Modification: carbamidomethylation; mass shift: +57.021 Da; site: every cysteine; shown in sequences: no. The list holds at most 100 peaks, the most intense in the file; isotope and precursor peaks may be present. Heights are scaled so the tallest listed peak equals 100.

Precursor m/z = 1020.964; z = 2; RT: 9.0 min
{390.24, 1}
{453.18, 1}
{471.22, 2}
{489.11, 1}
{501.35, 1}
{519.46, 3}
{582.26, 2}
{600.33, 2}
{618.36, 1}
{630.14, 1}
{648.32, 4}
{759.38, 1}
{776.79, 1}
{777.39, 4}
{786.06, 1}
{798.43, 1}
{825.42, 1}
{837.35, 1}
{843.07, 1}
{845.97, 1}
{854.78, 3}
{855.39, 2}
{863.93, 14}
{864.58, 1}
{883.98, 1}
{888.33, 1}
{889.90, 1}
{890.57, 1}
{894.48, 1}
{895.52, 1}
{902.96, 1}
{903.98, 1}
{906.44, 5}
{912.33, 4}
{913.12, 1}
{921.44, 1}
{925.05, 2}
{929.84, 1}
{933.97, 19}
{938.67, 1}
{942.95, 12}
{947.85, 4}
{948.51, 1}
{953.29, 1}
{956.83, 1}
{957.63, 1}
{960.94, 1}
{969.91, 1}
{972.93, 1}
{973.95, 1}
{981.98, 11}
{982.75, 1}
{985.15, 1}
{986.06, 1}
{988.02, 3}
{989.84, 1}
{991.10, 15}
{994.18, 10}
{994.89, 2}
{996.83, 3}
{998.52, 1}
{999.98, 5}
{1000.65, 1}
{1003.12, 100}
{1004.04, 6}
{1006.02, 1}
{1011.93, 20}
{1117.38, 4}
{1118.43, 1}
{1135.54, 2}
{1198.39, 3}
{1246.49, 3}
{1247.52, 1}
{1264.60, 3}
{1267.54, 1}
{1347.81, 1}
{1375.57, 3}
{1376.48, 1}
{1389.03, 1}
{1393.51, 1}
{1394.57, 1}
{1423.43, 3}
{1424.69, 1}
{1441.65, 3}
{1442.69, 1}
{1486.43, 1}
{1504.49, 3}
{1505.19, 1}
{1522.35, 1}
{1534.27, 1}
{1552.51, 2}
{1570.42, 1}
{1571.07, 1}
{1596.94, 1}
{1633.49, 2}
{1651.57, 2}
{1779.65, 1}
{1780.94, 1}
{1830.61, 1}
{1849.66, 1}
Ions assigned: 519.46 (y4) | 648.32 (y5 +E) | 777.39 (y6 +E) | 906.44 (y7 +E) | 1198.39 (y9 +YE) | 1441.65 (y11 +SR) | 863.93 (y13++ +RE) | 1135.54 (b9) | 1264.60 (b10 +E) | 933.97 (b15++) | 1246.49 (b10-H2O) | 1375.57 (b11-H2O) | 1011.93 (precursor-H2O++) | 1376.48 (b11-H2O M+1) | 1442.69 (y11 M+1)
Hits:
#1 KADRESRYEEEEEQSR, firm, 99%
Mods: none
Chemical formula: C81H129N27O35
Share of listed intensity explained: 26%
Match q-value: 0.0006
Source protein: FACT complex subunit SPT16 (SUPT16H, Q9Y5B9)
Species: Homo sapiens
Observed mass: 2039.913 Da

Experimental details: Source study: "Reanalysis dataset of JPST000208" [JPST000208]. Species of origin: Homo sapiens. Recorded for this sample: material: cultured cells; health: colorectal cancer; mixed cell lines: SW480 (non-metastatic) and SW620 (metastatic). Enzymatic digestion was performed using trypsin. Spectrometer: LTQ Orbitrap Velos. Expect fragment mass errors of up to 0.5 m/z.